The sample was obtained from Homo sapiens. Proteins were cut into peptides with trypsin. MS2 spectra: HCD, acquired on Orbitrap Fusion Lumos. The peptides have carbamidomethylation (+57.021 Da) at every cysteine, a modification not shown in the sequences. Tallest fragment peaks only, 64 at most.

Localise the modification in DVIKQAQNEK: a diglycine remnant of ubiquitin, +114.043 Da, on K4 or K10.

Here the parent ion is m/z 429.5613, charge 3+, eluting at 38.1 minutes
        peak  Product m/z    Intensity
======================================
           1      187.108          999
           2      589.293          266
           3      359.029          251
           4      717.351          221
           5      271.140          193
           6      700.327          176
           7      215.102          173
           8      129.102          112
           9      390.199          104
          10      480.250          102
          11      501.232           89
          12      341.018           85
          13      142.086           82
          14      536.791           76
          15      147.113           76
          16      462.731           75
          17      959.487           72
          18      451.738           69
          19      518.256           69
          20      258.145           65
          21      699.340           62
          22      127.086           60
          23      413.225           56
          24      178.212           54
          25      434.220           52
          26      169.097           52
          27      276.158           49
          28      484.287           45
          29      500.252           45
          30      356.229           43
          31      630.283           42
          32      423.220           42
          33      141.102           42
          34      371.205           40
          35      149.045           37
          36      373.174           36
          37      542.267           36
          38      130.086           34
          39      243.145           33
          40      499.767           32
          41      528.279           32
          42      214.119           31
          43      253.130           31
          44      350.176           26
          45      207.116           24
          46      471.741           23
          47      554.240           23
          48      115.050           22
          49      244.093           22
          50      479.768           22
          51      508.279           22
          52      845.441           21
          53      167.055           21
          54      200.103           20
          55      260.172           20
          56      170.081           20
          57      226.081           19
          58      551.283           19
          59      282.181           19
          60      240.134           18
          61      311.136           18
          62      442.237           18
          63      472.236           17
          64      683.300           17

Modification at K4 explains y(1) at 147.113, y(5) at 589.293 and y(6) at 717.351; modification at K10 does not. With the modification at K4, the peptide reads DVIK[+114.0429]QAQNEK.

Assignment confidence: 99%
Annotation: 129.102 [y(1)-H2O]; 130.086 [y(1)-NH3]; 147.113 [y(1)]; 187.108 [a(2)]; 200.103 [int. QA]; 215.102 [b(2)]; 226.081 [int. NE-H2O]; 244.093 [int. NE]; 258.145 [y(2)-H2O]; 276.158 [y(2)]; 350.176 [y(6)-H2O²⁺]; 356.229 [int. IK[+114.0429]]; 371.205 [int. K[+114.0429]Q]; 373.174 [y(3)-NH3]; 390.199 [y(3)]; 442.237 [int. K[+114.0429]QA]; 480.250 [y(7)²⁺]; 484.287 [int. IK[+114.0429]Q]; 501.232 [y(4)-NH3]; 518.256 [y(4)]; 528.279 [y(8)-NH3²⁺]; 536.791 [y(8)²⁺]; 589.293 [y(5)]; 699.340 [y(6)-H2O]; 700.327 [y(6)-NH3]; 717.351 [y(6)]; 959.487 [y(7)]